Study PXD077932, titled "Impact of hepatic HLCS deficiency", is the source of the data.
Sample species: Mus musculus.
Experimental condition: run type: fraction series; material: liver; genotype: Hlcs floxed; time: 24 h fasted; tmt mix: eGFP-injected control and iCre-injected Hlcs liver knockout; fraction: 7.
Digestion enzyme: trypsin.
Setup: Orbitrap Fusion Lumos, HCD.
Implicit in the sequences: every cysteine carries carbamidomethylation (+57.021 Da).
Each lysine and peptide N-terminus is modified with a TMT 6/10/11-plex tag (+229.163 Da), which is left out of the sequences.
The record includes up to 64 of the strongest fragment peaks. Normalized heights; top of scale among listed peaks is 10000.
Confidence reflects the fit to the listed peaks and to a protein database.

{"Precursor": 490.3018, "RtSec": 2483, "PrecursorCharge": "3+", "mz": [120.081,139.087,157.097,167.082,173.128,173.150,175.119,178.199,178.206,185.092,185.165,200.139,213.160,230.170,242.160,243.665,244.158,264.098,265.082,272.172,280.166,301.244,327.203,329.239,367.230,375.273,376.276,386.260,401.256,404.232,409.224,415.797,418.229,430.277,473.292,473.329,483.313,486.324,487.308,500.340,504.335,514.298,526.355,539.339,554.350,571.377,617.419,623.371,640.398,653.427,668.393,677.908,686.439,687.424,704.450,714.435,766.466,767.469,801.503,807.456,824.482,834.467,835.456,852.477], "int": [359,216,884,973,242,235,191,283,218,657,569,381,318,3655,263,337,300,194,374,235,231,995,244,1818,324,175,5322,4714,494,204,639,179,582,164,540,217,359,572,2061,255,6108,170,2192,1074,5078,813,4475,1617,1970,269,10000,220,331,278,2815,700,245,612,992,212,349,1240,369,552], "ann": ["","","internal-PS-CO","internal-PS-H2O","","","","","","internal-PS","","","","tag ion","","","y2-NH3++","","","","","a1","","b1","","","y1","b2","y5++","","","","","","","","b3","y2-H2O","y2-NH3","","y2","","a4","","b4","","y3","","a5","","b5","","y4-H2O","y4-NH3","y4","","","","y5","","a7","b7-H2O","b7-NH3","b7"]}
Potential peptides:
  VGPANPSLQK | firm
Modifications: only the fixed ones
Theoretical neutral mass: 1467.8815 Da
Precursor error: +1.4 ppm
Bond coverage: 9 of 9
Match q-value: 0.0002
Protein: Carbonic anhydrase 1 (Ca1, P13634)
Location: 151-160
Stretches of unproven order: none